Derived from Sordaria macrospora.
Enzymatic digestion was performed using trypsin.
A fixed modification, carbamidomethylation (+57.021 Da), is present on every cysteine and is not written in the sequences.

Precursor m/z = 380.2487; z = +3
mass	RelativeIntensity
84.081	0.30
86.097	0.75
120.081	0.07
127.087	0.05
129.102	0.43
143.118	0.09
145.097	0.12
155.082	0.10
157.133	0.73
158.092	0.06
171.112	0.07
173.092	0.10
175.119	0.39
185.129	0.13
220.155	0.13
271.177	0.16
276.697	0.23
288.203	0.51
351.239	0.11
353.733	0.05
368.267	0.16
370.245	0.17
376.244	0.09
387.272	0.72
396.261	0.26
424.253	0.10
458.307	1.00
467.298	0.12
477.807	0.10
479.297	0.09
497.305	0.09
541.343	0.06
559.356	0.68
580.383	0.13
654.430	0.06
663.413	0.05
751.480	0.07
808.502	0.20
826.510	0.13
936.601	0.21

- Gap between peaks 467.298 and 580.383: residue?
  The residue matching the gap of 113.085 is leucine or isoleucine (L/I), residue mass 113.084.

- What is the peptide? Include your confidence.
  1. AIKGPLTAVLR [0.99]

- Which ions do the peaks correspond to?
  175.119 y1 | 288.203 y2 | 387.272 y3 | 458.307 y4 | 559.356 y5 | 826.510 y8 | 477.807 y9(2+) | 185.129 b2 | 370.245 b4 | 467.298 b5 | 580.383 b6 | 158.092 y1-17 | 271.177 y2-17 | 541.343 y5-18 | 654.430 y6-18 | 751.480 y7-18 | 376.244 y7-18(2+) | 808.502 y8-18 | 936.601 y9-18 | 663.413 b7-18 | 157.133 a2 | 127.087 internal-GP-28 | 143.118 internal-AV-28 | 145.097 internal-TA-28 | 155.082 internal-GP | 171.112 internal-AV | 173.092 internal-TA | 396.261 internal-IKGP | 84.081 imm K-17 | 86.097 imm L/I

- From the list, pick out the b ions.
  b2, b4, b5 and b6.

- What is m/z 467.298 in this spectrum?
  The signal at m/z 467.298 is annotated b5: the first 5 residues (AIKGP), charge 1+.

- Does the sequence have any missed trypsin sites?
  1, C-terminal to K3.

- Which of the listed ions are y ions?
  y1, y2, y3, y4, y5, y8 and y9.